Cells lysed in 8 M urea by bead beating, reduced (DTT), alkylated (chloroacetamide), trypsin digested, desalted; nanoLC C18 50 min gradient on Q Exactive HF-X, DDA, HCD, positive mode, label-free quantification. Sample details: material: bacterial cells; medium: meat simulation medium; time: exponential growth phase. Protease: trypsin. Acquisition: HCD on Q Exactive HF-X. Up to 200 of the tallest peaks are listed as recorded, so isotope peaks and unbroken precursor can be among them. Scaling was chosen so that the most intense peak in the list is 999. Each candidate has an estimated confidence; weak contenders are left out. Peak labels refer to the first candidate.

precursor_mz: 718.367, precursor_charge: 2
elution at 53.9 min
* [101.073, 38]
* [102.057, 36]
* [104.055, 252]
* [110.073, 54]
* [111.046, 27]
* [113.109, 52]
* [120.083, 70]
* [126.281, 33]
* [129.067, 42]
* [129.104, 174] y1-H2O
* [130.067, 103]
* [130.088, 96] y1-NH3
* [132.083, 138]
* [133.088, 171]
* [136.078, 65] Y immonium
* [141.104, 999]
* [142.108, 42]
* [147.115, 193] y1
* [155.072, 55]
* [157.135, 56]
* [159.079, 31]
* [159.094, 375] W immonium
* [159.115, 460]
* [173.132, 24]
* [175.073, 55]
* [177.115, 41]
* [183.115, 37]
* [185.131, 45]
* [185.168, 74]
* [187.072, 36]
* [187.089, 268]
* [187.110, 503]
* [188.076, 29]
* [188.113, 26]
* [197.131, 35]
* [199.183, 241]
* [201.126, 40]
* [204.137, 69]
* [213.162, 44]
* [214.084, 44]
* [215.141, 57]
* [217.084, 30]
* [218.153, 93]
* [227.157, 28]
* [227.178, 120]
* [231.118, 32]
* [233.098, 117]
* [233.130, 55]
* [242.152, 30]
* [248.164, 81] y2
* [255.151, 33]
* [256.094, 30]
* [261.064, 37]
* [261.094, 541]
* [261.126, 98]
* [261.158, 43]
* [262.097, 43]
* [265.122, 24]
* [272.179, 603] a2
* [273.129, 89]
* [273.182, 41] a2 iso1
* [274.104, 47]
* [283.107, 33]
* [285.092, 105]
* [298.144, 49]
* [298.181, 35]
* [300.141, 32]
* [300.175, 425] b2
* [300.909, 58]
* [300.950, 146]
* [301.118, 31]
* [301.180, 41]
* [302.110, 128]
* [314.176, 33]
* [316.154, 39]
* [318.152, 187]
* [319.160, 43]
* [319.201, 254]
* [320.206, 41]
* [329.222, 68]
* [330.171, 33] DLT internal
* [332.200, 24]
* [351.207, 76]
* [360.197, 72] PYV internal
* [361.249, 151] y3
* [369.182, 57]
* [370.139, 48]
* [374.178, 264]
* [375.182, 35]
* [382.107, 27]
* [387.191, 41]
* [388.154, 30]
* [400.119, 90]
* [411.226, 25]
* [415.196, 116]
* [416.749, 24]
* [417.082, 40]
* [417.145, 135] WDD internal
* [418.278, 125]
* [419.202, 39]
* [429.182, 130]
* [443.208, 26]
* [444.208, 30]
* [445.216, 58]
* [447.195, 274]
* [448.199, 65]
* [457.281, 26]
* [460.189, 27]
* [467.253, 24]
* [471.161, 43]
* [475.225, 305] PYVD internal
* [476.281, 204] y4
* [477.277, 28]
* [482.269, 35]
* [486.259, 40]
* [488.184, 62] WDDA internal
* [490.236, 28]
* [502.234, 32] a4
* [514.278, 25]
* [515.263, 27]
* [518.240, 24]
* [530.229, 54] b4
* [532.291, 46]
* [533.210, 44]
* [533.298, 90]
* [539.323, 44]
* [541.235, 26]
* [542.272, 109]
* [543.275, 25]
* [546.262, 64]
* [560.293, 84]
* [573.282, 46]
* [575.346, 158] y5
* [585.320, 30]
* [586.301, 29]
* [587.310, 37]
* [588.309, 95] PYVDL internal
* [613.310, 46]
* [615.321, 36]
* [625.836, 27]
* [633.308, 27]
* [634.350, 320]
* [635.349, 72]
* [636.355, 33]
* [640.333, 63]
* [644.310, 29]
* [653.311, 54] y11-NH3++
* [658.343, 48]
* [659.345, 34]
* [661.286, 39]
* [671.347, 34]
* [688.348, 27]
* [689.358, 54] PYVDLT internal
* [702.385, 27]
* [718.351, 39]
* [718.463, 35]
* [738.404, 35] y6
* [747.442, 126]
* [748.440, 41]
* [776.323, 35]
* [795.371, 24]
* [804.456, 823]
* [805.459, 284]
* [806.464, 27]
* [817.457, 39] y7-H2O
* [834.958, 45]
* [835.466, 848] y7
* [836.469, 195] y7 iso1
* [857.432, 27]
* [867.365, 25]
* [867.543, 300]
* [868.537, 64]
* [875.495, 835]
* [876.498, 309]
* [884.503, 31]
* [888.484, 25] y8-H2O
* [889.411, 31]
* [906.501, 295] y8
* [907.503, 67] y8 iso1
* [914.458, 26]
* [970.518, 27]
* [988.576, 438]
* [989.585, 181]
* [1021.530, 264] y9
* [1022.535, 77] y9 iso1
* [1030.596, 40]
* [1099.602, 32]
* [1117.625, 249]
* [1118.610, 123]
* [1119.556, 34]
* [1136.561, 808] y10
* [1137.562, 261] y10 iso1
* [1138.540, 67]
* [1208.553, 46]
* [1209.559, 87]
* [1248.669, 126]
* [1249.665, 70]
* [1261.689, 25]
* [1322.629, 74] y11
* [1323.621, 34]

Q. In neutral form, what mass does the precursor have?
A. A neutral mass of 1434.719 Da follows from (m/z − 1.00728) × 2.

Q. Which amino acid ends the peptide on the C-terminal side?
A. The residue is lysine (K).

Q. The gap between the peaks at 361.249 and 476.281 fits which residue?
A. The interval measures 115.032 and matches aspartate (D), residue mass 115.027.

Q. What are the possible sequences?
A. LWDDAPYVDLTK
Confidence in the match: 99%
Likely also present: SVMELAGITDVTAK, 2+, precursor 717.89. Ions: 187.110 b2 | 218.153 y2 | 318.152 b3 | 319.201 y3 | 447.195 b4 | 533.298 y5 | 634.350 y6 | 804.456 y8 | 875.495 y9 | 988.576 y10 | 1117.625 y11 | 1248.669 y12